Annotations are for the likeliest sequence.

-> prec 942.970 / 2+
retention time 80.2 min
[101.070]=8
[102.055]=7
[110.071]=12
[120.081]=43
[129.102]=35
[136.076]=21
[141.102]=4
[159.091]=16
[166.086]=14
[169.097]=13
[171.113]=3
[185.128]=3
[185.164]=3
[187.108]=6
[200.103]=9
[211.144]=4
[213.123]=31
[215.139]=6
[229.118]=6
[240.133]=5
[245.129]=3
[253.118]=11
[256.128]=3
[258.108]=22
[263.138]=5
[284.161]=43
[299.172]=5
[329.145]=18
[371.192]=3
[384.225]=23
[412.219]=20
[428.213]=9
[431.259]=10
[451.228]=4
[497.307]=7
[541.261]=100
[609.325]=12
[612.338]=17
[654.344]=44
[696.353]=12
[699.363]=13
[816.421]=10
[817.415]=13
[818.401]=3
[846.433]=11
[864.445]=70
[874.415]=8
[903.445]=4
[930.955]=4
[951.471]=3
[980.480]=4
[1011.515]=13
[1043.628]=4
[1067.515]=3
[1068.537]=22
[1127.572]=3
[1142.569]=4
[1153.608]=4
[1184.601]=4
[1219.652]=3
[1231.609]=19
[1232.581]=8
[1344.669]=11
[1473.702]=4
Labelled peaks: b5 541.26 | y8 864.45 | b6 654.34 | b3 284.16 | immonium F 120.08 | b2 213.12 | a4 384.23 | internal-QE 258.11 | y10 1068.54 | immonium Y 136.08 | b4 412.22 | y11 1231.61 | internal-AQE 329.15 | internal-PASKLD 612.34 | y1 166.09 | b7 817.42 | y9 1011.52 | internal-PA 169.10 | y6 696.35 | y5 609.33 | y8-H2O 846.43 | y12 1344.67 | y2 253.12 | internal-AQ 200.10 | internal-VAQE 428.21 | immonium Q 101.07 | immonium E 102.06 | internal-PASKL 497.31 | internal-LD 229.12 | internal-VAQ 299.17 | internal-PA-CO 141.10 | internal-PAS 256.13 | internal-QEL 371.19 | a2 185.13 | internal-VA 171.11 | internal-FP 245.13
Plausible peptides: {"(ac)-AVAQELYGFPASKLDSF": "confident"}
PTMs: acetylation on the N-terminus
Formula: C88H129N19O27
Monoisotopic mass: 1883.9305 Da
Bond coverage: 12 of 16
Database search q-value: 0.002
Protein's organism: Mus musculus

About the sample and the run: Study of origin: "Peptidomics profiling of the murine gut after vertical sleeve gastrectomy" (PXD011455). The sample is from Mus musculus. Sample conditions: extract: 80% acetonitrile supernatant, HLB solid phase extraction, reduced and alkylated peptides. The analysis was done without digesting the sample with a protease. Mass spectrometer: Q Exactive.